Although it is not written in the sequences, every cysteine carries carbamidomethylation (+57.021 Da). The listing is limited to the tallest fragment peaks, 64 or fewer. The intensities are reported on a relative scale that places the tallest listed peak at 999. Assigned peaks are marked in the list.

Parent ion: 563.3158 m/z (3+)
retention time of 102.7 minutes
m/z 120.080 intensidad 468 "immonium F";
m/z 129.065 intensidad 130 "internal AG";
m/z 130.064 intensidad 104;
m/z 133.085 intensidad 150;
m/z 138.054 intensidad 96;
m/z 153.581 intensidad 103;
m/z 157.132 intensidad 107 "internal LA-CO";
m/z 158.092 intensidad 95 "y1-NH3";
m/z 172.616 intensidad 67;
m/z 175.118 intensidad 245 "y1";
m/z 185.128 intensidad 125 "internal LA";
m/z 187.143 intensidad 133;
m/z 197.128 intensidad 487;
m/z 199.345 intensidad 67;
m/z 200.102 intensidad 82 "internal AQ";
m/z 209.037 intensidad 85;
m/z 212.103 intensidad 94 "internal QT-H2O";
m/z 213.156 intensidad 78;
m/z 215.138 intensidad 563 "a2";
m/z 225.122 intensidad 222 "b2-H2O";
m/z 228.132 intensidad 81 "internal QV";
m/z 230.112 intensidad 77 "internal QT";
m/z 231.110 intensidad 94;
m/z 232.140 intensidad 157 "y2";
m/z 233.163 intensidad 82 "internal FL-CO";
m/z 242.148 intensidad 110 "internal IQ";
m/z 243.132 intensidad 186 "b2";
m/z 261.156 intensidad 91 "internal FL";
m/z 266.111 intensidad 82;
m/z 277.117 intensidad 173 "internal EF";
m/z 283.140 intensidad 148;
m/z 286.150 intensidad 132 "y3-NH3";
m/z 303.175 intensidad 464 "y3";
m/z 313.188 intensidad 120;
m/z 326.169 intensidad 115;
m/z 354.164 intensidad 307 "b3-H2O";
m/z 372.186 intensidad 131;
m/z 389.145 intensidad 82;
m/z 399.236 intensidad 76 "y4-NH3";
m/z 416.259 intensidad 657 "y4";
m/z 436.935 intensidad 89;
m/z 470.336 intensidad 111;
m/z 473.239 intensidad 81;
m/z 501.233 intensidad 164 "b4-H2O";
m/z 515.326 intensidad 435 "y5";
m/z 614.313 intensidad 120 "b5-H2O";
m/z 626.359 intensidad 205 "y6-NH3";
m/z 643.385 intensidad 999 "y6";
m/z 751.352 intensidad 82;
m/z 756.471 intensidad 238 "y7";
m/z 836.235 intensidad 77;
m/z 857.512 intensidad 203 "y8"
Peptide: EIEFLAQTIQVLAGR
Posterior probability: 99%
Other possibilities: none close
Molecular formula: C76H126N20O23 | Mass error: -2.9 ppm | Share of listed intensity explained: 73% | Bonds covered: 9 of 14 | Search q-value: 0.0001 | Protein: (Glutamate-ammonia-ligase) adenylyltransferase, subunit B (glnEb, A0A0K2G9U0) | Species: Nitrospira moscoviensis | Observed mass: 1686.926 Da

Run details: Taxon: Nitrospira moscoviensis. The digesting enzyme was trypsin. Instrument = Q Exactive.